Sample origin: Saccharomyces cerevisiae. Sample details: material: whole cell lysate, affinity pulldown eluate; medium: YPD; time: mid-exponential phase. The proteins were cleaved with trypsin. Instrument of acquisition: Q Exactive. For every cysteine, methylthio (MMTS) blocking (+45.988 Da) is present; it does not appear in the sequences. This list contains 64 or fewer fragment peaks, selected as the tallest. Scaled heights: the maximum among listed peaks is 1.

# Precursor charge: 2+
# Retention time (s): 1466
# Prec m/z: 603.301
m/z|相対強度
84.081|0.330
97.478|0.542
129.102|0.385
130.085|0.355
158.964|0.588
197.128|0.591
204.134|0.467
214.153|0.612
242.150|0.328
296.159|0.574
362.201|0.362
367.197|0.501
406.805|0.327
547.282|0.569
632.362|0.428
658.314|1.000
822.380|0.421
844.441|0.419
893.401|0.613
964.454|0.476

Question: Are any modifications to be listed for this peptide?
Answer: Yes: oxidation on M5.

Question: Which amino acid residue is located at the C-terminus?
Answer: K = lysine.

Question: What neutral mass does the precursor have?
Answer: 1204.587 Da, where the mass equals 2 times (m/z − 1.00728).

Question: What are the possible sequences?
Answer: QLAAM(ox)QGQGTGK
Conf.: 0.99
Other possibilities: nothing close

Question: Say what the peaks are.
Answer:
mz,ion
204.13,y2 +GK
362.20,y4 +GT
547.28,y6 +GQ
822.38,y8 +M(ox)Q
893.40,y9 +A
964.45,y10 +A
242.15,b2 +QL
129.10,y1-H2O
130.09,y1-NH3
658.31,y7-NH3
296.16,b3-NH3
367.20,b4-NH3
214.15,a2
84.08,imm. K-NH3